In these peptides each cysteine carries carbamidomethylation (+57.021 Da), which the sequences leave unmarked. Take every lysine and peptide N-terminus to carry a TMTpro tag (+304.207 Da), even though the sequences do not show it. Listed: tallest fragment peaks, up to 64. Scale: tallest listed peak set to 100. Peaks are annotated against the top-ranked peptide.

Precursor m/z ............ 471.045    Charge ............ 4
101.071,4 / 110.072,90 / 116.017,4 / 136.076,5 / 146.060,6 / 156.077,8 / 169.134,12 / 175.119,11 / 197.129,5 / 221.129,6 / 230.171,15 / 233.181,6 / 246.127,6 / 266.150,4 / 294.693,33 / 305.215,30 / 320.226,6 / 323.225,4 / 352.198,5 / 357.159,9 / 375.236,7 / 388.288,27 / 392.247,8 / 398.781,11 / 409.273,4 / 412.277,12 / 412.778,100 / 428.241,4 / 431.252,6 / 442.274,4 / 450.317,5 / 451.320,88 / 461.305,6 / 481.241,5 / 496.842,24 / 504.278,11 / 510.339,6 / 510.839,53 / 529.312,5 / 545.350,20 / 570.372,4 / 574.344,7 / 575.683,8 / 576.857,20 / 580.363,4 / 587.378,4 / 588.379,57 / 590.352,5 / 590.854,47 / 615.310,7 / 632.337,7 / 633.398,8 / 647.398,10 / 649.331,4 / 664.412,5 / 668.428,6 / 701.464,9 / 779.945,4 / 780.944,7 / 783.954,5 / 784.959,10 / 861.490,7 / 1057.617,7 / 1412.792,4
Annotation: 110.072 is Imm-H | 169.134 is int. PV-28 | 197.129 is int. PV | 294.693 is y2^2 | 305.215 is whole tag | 357.159 is int. PVC | 392.247 is b1 | 412.778 is b2^2 | 431.252 is y4^2 | 451.320 is y1 | 461.305 is b3^2 | 510.839 is b4^2 | 529.312 is y6^2 | 570.372 is y2-18 | 588.379 is y2 | 590.854 is b5^2 | 647.398 is b6^2 | 701.464 is y3 | 861.490 is y4 | 1057.617 is y6
Putative peptide: SKPVCIHK
ID confidence: 99%
Modified residues: only the fixed ones
Chemical formula: C66[13C]21H148N16[15N]6O20S
Monoisotopic mass: 1880.1488 Da
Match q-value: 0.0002
Protein: Schlafen family member 5 (SLFN5, Q08AF3)
Location: 358-365
Precursor neutral mass: 1880.151 Da
Residues whose order the peaks leave open: none

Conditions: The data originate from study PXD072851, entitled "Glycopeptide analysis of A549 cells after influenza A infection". The sample: organism: Homo sapiens; influenza A virus; strain: A549; material: cells; fraction: F14. The sample was digested using trypsin. Fragmentation technique: HCD.